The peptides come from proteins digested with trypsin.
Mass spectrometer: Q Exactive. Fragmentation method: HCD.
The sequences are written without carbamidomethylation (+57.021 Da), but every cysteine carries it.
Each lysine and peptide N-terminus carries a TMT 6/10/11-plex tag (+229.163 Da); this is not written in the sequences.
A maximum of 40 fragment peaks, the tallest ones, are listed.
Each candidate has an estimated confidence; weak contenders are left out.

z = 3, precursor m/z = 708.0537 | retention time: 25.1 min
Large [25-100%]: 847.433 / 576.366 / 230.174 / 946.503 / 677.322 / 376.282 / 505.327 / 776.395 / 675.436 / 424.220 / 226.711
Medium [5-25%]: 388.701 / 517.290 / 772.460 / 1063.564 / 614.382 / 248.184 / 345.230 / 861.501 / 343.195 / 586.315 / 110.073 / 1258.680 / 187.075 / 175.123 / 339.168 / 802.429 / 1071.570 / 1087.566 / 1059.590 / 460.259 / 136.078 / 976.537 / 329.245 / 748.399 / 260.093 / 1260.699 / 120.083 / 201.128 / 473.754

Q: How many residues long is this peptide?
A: 16 residues in total.

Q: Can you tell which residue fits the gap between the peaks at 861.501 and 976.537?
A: The match is aspartate (D): gap 115.036, residue mass 115.027.

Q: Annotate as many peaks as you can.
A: {"int. AD": 187.075, "int. IS": 201.128, "tag ion": 230.174, "int. SDG": 260.093, "y1": 376.282, "y2": 505.327, "b3": 517.290, "y3": 576.366, "y4": 675.436, "b4": 677.322, "a5": 748.399, "b5": 776.395, "b6": 847.433, "y6": 861.501, "b7": 946.503, "y7": 976.537, "b8": 1059.590, "y8": 1063.564}

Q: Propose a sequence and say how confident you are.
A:
* TADCVAVISDGEVAEK 99%

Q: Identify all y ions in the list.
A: y1, y2, y3, y4, y6, y7 and y8.

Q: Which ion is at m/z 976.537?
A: For m/z 976.537, the assignment is y7: the last 7 residues (DGEVAEK), charge 1+.

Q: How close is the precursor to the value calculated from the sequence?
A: The m/z calculates to 708.0416, so the error is +17.1 ppm.

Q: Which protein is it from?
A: ABC transporter B family member 27 (ABCB27, Q0WML0), residues 599 to 614; it is shared, with other genes numbering 3.